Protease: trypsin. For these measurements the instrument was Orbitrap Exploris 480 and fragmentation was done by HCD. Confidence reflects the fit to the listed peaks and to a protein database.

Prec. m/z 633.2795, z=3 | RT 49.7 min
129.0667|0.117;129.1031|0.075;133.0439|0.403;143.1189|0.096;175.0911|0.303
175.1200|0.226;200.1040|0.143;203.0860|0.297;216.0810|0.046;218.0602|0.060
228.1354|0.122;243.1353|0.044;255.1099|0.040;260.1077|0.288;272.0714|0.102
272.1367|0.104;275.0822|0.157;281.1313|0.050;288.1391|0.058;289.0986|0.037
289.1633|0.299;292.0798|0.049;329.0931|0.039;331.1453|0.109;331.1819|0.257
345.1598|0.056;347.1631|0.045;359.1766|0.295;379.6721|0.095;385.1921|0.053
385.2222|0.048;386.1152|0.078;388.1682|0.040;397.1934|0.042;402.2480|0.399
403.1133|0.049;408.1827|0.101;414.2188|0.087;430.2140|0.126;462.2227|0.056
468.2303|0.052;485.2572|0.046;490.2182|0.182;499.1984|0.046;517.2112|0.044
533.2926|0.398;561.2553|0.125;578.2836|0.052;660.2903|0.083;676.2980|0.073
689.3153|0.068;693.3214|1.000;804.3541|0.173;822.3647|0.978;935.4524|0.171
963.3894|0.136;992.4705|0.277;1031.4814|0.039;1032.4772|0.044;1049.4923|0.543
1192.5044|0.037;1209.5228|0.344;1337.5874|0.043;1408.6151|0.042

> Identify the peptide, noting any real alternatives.
MAGVMAQC[Carbamidomethyl]GGLEC[Carbamidomethyl]MLNR, 99%

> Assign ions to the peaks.
int. AG = 129.07; immonium C(cam) = 133.04; a2 = 175.09; y1 = 175.12; int. AQ = 200.10; b2 = 203.09; int. C[Carbamidomethyl]G = 218.06; int. LN = 228.14; int. LE = 243.14; b3 = 260.11; y2-NH3 = 272.14; int. C[Carbamidomethyl]GG = 275.08; int. GVM = 288.14; int. QC[Carbamidomethyl] = 289.10; y2 = 289.16; int. C[Carbamidomethyl]M = 292.08; int. MAQ = 331.15; a4 = 331.18; y5 2+ = 347.16; b4 = 359.18; y3-NH3 = 385.22; int. C[Carbamidomethyl]GGL = 388.17; y3 = 402.25; int. VMAQ = 430.21; a5 = 462.22; y7 2+ = 468.23; b5 = 490.22; y4 = 533.29; b6 = 561.26; y11-H2O 2+ = 660.29; y5-NH3 = 676.30; b7 = 689.32; y5 = 693.32; y6-H2O = 804.35; y6 = 822.36; y7 = 935.45; b10 = 963.39; y8 = 992.47; y9-H2O = 1031.48; y9-H2O isotope = 1032.48; y9 = 1049.49; y10-NH3 = 1192.50; y10 = 1209.52; y11 = 1337.59; y12 = 1408.62